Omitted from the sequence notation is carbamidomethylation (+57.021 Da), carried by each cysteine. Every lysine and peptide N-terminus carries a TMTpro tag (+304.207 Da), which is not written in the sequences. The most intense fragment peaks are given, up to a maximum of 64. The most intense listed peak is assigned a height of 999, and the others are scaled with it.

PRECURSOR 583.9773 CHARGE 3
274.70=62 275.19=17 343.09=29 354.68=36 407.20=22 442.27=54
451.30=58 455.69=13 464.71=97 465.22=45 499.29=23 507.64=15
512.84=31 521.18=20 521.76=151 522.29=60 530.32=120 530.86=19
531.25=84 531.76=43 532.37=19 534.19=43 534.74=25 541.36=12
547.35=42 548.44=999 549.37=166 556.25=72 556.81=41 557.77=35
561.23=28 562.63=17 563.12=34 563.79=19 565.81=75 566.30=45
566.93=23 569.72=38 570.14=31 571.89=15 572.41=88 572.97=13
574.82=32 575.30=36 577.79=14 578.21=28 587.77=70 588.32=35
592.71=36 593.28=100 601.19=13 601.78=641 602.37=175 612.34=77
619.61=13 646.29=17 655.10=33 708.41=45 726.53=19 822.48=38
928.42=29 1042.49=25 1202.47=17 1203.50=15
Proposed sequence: HGIGGSDNCPK
Confidence in the match: high, 99%
Modified residues: only the fixed ones | Chemical formula: C61[13C]14H122N18[15N]4O23S | Calculated mass: 1748.9125 Da | Precursor error: -1.4 ppm | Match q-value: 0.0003 | Taxon: Streptomyces formicae | Precursor neutral mass: 1748.910 Da | Order not shown by the fragments: G4-S6
Fragment matches:
mz,ion
451.30,y1
548.44,y2
274.70,y2(2+)
822.48,y4
569.72,y8(2+)
442.27,b1
499.29,b2
612.34,b3
407.20,b6(2+)
928.42,b7
464.71,b7(2+)
1042.49,b8
521.76,b8(2+)
601.78,b9(2+)
530.32,y2-18
549.37,y2+i

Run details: The sample under study is from Streptomyces formicae. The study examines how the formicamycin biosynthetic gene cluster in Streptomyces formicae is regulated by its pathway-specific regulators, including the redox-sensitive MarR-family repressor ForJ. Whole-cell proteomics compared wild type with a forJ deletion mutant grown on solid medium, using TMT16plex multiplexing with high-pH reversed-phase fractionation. The protease used was trypsin. Instrument: Orbitrap Eclipse, CID. Low-resolution MS/MS; allow 0.5 m/z on fragment masses.